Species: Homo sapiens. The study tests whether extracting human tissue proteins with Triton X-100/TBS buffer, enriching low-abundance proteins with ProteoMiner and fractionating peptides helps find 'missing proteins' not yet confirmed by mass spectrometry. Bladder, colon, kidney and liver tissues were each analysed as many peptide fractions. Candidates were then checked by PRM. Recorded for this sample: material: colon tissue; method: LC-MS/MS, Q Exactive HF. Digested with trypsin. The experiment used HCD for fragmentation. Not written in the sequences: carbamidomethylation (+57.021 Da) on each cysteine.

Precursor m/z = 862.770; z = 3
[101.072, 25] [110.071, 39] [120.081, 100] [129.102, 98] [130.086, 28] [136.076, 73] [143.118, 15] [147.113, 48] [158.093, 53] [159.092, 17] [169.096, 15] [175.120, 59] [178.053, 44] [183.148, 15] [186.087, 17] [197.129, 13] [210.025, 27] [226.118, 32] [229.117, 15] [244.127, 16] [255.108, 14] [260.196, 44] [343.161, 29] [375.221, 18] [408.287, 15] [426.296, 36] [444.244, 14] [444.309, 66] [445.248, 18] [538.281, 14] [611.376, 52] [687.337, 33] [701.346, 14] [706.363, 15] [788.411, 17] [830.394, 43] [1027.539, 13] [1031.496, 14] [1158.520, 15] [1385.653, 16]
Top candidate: DKIFAVGGQNGLGGLDNVEYYDIK at M+1 (more likely than not, 80%); or DKIFAVGGQN[Deamidated]GLGGLDNVEYYDIK (less likely, 10%)
A deamidated peptide is hard to tell from a heavier isotope of the unmodified one.
From protein: Kelch-like protein 7 (KLHL7, Q8IXQ5) | Taxon: Homo sapiens | Observed mass: 2585.288 Da (M+1 peak)
Assignments under the best match:
  147.113 y1
  260.196 y2
  375.221 y3
  538.281 y4
  701.346 y5
  830.394 y6
  1158.520 y9
  1385.653 y12
  244.127 b2
  788.411 b8
  129.102 y1-H2O
  130.086 y1-NH3
  226.118 b2-H2O
  343.161 int LDN
  101.072 imm. Q
  120.081 imm. F
  136.076 imm. Y